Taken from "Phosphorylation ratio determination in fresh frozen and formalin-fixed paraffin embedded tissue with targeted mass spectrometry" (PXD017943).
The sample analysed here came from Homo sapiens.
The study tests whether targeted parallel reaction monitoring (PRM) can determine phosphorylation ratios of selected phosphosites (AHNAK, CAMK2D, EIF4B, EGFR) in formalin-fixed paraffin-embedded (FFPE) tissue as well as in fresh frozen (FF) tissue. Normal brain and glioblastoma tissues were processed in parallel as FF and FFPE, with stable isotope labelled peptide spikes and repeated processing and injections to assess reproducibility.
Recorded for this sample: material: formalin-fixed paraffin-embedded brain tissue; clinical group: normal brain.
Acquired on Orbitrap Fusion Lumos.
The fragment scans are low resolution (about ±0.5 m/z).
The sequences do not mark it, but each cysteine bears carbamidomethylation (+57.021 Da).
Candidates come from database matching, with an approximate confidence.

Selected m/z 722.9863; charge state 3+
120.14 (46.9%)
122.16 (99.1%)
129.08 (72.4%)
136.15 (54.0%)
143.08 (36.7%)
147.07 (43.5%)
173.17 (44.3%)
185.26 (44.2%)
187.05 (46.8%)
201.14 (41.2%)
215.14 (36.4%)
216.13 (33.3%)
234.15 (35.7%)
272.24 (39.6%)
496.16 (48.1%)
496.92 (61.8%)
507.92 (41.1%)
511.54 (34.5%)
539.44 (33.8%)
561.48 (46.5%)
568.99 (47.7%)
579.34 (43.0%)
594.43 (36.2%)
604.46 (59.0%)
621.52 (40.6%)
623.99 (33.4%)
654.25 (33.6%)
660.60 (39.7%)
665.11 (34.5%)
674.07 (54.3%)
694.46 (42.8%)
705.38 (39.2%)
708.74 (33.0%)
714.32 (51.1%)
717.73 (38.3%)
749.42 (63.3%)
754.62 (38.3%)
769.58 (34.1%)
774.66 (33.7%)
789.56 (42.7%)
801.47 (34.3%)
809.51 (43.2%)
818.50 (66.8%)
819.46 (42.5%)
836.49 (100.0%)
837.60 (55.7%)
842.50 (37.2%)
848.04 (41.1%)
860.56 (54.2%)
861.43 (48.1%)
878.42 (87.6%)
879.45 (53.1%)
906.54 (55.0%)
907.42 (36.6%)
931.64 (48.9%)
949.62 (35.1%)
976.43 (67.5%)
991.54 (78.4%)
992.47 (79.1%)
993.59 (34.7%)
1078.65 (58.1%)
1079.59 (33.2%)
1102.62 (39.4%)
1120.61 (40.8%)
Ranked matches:
#1 QLHLEGASLELS(+79.97)DDDTESK	0.90
#2 QLHLEGASLELSDDDT(+79.97)ESK	0.10
Modifications: phosphorylation on S12
Share of listed intensity explained: 26%
Bond coverage: 11 of 18
From protein: Myosin-10 (MYH10, P35580)
Protein's organism: Homo sapiens
Identified fragments under the best match:
147.07: y1
234.15: y2
579.34: y5
621.52: b5
694.46: y6
749.42: b7
809.51: y7
836.49: b8
837.60: b8 13C
878.42: y8-H3PO4
879.45: y8-H3PO4 13C
949.62: b9
976.43: y8
1078.65: b10
1079.59: b10 13C